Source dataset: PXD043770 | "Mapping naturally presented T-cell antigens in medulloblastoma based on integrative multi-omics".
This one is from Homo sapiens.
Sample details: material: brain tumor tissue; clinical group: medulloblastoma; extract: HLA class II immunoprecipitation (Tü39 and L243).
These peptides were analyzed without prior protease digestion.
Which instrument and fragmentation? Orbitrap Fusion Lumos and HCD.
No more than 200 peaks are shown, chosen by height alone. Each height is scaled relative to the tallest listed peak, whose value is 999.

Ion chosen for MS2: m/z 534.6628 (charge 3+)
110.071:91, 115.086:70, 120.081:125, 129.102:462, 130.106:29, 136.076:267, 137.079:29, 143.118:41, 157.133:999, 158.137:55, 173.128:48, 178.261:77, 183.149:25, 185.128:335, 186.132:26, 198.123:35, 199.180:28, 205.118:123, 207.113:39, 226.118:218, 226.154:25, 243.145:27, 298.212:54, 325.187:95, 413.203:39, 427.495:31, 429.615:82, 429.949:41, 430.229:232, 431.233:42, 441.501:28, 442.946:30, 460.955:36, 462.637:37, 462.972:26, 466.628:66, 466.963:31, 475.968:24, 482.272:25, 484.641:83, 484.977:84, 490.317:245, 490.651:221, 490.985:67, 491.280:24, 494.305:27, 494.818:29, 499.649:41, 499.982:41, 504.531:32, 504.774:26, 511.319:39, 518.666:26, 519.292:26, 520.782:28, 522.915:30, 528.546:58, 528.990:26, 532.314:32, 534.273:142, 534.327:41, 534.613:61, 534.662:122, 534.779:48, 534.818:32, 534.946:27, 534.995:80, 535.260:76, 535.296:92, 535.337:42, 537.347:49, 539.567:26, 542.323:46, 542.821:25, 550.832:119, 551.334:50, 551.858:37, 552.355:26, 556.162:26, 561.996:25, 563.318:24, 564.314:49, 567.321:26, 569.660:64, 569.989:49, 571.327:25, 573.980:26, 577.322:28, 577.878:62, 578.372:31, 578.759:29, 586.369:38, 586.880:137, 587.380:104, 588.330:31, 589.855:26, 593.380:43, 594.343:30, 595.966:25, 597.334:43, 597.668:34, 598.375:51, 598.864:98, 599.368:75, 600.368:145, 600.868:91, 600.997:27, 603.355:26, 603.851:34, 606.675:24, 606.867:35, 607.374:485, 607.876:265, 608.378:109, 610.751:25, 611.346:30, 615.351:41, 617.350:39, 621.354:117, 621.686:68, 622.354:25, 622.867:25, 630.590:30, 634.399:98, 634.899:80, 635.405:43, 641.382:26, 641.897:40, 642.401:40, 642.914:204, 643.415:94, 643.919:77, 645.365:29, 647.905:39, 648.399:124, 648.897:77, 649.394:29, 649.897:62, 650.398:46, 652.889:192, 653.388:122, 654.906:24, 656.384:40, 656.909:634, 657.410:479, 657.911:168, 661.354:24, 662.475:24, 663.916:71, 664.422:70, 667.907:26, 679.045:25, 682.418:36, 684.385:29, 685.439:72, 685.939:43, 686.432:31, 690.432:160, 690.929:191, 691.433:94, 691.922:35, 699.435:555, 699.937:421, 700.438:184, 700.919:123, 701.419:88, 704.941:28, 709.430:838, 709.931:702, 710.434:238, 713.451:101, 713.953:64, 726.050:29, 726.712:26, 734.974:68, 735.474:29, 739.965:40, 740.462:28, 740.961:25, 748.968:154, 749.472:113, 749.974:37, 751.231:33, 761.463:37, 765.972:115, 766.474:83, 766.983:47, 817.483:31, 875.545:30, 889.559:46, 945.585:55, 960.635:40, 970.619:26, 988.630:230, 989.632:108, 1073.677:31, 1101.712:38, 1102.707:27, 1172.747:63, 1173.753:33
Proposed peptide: ALLVRYTKKVPQVS, almost certain, 99%
Monoisotopic mass: 1600.9665 Da
Precursor mass error: +0.1 ppm
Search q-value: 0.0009
Neutral mass: 1600.967 Da
Residues the ladder does not order: R5-K8, P11-Q12
Assigned peaks: 136.076 imm Y; 137.079 imm Y isotope; 157.133 a2; 158.137 a2 isotope; 185.128 b2; 186.132 b2 isotope; 198.123 internal PQ-CO; 205.118 y2; 226.118 internal PQ; 298.212 b3; 325.187 internal VPQ; 413.203 y4-NH3; 430.229 y4; 431.233 y4 isotope; 528.990 p-NH3 3+; 534.662 p 3+; 537.347 b9 2+; 577.878 b10-H2O 2+; 586.880 b10 2+; 587.380 b10 2+ isotope; 594.343 y10-H2O 2+; 603.355 y10 2+; 652.889 y11 2+; 653.388 y11 2+ isotope; 690.432 b12-H2O 2+; 690.929 b12-H2O 2+ isotope; 691.433 b12-H2O 2+ 2nd isotope; 699.435 b12 2+; 699.937 b12 2+ isotope; 700.438 b12 2+ 2nd isotope; 700.919 y12-NH3 2+; 701.419 y12-NH3 2+ isotope; 709.430 y12 2+; 709.931 y12 2+ isotope; 710.434 y12 2+ 2nd isotope; 739.965 b13-H2O 2+; 740.462 b13-H2O 2+ isotope; 740.961 b13-H2O 2+ 2nd isotope; 748.968 b13 2+; 749.472 b13 2+ isotope; 749.974 b13 2+ 2nd isotope; 765.972 y13 2+; 766.474 y13 2+ isotope; 766.983 y13 2+ 2nd isotope; 945.585 b8; 1073.677 b9; 1172.747 b10; 1173.753 b10 isotope